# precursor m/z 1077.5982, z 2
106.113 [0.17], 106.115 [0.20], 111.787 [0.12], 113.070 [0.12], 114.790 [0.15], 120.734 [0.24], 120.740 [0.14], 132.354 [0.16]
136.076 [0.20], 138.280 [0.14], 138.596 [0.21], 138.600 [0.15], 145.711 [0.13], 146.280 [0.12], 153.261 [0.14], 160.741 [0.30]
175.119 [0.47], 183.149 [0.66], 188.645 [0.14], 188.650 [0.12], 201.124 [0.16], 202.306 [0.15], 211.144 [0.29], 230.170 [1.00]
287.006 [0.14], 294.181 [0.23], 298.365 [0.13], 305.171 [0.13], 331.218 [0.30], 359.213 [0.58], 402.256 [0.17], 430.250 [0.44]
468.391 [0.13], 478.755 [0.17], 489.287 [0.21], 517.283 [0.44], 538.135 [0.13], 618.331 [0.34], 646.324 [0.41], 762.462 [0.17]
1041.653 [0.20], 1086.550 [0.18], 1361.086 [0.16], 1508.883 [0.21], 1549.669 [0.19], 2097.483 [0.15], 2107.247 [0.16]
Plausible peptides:
#1 (+229.16)-EASEPIEEGPLTVVSVLR - 90%
Theoretical neutral mass: 2153.1783 Da; Error: +1.7 ppm; Bond coverage: 5 of 17; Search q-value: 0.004; Organism: Drosophila melanogaster; Residues the ladder does not order: P5-L17
Explained peaks: 175.119: y1+; 230.170: cleaved tag; 331.218: a1+; 359.213: b1+; 402.256: a2+; 430.250: b2+; 489.287: a3+; 517.283: b3+; 618.331: a4+; 646.324: b4+

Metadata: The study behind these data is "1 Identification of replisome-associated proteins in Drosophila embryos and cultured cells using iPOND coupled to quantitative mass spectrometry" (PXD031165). The sample was obtained from Drosophila melanogaster. Conditions of this sample: material: whole embryos; time: 3-5 h after egg laying (post-MZT); extract: iPOND streptavidin pull-down of EdU-labelled nascent chromatin; multiplexed conditions: EdU pulse and thymidine chase replicates. The proteins had been digested by trypsin. Fragmentation was done with HCD.